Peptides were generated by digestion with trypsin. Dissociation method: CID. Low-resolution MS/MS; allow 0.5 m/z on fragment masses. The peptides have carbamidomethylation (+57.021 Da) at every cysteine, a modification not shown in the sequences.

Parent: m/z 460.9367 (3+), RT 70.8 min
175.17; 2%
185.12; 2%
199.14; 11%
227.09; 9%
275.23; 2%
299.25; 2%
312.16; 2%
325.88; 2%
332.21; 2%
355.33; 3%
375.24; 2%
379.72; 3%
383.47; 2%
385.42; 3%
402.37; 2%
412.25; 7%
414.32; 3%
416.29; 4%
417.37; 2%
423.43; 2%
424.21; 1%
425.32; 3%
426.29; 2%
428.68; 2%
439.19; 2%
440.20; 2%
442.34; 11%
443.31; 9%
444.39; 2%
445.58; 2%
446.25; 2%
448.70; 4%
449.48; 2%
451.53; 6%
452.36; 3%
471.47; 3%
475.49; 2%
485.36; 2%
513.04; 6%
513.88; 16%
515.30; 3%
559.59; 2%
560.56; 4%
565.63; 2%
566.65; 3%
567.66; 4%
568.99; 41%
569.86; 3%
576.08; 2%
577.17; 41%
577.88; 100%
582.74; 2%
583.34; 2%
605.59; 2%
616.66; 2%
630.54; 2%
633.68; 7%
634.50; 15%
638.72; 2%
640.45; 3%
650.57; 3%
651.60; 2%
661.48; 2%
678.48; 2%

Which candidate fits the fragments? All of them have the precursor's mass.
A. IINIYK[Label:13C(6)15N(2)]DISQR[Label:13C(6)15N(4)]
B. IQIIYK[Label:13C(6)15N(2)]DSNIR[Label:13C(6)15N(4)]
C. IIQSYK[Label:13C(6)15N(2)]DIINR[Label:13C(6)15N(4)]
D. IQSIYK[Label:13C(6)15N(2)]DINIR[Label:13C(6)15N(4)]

Answer: C

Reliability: 99%
Fragment annotation: 577.88 -> y9 2+ | 568.99 -> y9-H2O 2+ | 513.88 -> y8 2+ | 634.50 -> y10 2+ | 199.14 -> a2 | 442.34 -> b4 | 227.09 -> b2 | 412.25 -> y3 | 355.33 -> b3 | 640.45 -> y5 | 425.32 -> b4-NH3 | 299.25 -> y2